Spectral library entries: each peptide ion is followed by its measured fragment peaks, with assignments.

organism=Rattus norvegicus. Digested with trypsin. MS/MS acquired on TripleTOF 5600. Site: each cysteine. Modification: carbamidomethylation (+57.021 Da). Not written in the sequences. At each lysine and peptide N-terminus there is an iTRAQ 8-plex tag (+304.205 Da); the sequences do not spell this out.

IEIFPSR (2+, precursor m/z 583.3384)
102.055	81	Imm-E
136.077	73	?
141.096	96	?
143.102	152	?
145.106	103	?
147.109	81	?
157.097	103	?
158.095	95	y1-NH3+
159.096	74	?
163.112	95	?
175.122	286	y1+
185.096	102	?
201.182	421	?
202.119	117	?
203.183	118	?
205.191	88	?
215.128	110	?
215.144	154	?
217.139	95	?
219.196	149	?
243.133	408	?
245.123	250	y2-NH3+
299.174	80	?
304.227	118	?
305.203	112	?
324.163	97	?
341.195	118	y3-H2O+
342.175	610	y3-NH3+
342.189	169	?
356.222	103	?
359.197	228	y3+
359.212	176	?
390.292	118	a1+
414.250	110	?
418.292	398	b1+
418.314	96	?
489.230	110	?
489.256	81	?
506.264	222	y4+
506.286	125	?
519.338	96	a2+
547.308	81	?
547.333	500	b2+
619.330	90	?
619.356	316	y5+
632.418	89	a3+
651.357	96	?
660.392	106	?
660.422	191	b3+
730.392	117	y6-H2O+
748.389	345	y6+
748.411	220	?
807.485	81	b4+
861.470	999	?
861.505	200	?
945.500	103	?
947.473	96	?
947.515	73	?
1005.573	95	?
1007.582	88	?
1019.553	88	?
1021.578	103	?
1023.550	81	?
1023.583	73	?
Probability correct: 0.98

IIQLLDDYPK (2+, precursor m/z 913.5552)
102.054	58	?
136.072	74	?
141.092	121	?
143.104	153	?
145.098	94	?
145.110	63	?
147.108	146	?
155.080	58	?
186.087	68	?
199.070	63	?
201.103	69	?
201.182	475	?
203.180	79	?
203.192	58	?
205.191	58	?
219.192	184	?
221.192	91	?
235.104	54	?
241.073	63	?
242.150	115	?
244.167	53	?
304.217	58	?
304.233	68	?
305.207	262	?
330.184	95	?
337.182	95	?
338.195	89	?
344.147	79	internal LDD
348.195	78	?
355.243	58	?
365.214	60	?
388.241	63	?
390.297	120	a1+
390.316	60	?
406.251	158	?
417.296	73	?
418.289	999	b1+
441.150	84	?
441.252	70	?
451.306	99	?
451.330	78	?
461.305	68	?
487.326	65	?
505.313	99	?
505.339	117	?
531.356	94	?
531.383	220	b2+
548.354	270	?
548.375	184	y2+
548.397	79	?
548.413	68	?
565.349	69	?
631.435	74	a3+
659.414	74	?
659.437	178	b3+
659.469	58	?
711.427	89	y3+
770.462	85	?
772.492	104	?
772.524	99	b4+
869.530	207	?
885.593	87	b5+
1000.639	58	b6+
1115.609	63	?
Probability correct: 0.99

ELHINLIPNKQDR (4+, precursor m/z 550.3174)
110.071	721	Imm-H
112.085	39	Imm-R-NH3
141.104	53	?
143.103	67	?
145.097	43	?
145.108	68	?
147.108	61	?
175.119	134	y1+
178.132	54	?
183.115	82	?
200.137	159	?
201.181	225	?
203.185	103	?
211.107	42	?
212.107	53	?
219.192	114	?
223.156	73	?
228.135	262	?
234.122	42	?
251.149	69	internal LH
304.216	42	?
305.211	58	intact tag
315.152	56	?
328.707	72	?
341.219	58	?
342.199	65	?
342.700	189	b3++
399.246	40	b4++
406.256	56	a1+
418.199	42	y3+
419.246	41	?
426.219	53	?
433.247	170	?
434.251	999	b1+
451.310	78	?
456.262	158	b5++
490.283	44	?
512.811	56	b6++
519.328	95	?
519.349	95	a2+
529.326	54	b2-H2O+
531.295	122	y6++
531.314	89	?
546.326	44	?
546.355	45	?
547.334	762	b2+
548.373	47	?
587.843	61	y7++
603.366	64	?
656.398	100	a3+
683.400	42	?
684.368	50	?
684.396	128	b3+
684.422	59	?
701.419	65	y9++
740.361	39	?
757.397	67	?
773.490	44	?
887.484	42	internal PNKQD
887.518	45	?
1060.613	53	?
1061.562	92	?
1061.589	132	y6+
1061.618	123	?
Probability correct: 0.99